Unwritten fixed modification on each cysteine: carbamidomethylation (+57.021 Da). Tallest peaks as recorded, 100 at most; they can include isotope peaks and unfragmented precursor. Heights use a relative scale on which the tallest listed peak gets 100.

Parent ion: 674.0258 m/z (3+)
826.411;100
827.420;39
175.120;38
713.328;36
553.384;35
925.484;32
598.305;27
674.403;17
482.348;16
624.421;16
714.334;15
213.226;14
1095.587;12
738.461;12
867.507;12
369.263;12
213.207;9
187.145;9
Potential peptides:
1. RLVLAANENNVLDEFFR: 99%
PTMs: none
Precursor mass error: +0.9 ppm
Matched intensity: 89%
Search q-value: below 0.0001
Annotated peaks: {"175.120": "y1", "369.263": "b3", "482.348": "b4", "553.384": "b5", "598.305": "y4", "624.421": "b6", "713.328": "y5", "714.334": "y5 M+1", "738.461": "b7", "826.411": "y6", "827.420": "y6 M+1", "867.507": "b8", "925.484": "y7", "1095.587": "b10"}

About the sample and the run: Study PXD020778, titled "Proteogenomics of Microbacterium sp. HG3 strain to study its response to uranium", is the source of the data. Organism(s): Microbacterium sp. Recorded for this sample: strain: HG3. Proteins were cut into peptides with trypsin. Spectra from Q Exactive HF.